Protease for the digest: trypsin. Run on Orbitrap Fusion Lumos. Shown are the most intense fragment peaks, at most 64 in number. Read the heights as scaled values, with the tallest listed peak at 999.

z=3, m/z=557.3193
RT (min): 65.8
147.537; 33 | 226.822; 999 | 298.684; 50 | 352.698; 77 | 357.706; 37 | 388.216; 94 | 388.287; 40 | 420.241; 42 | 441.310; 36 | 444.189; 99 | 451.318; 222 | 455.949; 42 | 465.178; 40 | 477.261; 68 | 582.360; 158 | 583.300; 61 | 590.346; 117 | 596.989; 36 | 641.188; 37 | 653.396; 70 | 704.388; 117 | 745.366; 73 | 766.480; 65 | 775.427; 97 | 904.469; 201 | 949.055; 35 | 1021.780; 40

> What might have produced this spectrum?
[TMTpro]-N[Deamidated]GINAELAMK[TMTpro]
Assignment confidence: secure, 99%

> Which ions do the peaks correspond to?
451.318 y1 | 904.469 b6 | 582.360 y2 | 590.346 b3 | 704.388 b4 | 775.427 b5 | 653.396 y3 | 477.261 b2 | 766.480 y4 | 420.241 b1

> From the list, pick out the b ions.
b1, b2, b3, b4, b5 and b6.

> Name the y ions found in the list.
y1, y2, y3 and y4.

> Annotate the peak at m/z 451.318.
The ion at m/z 451.318 is y1, corresponding to the last residue (K), charge 1+.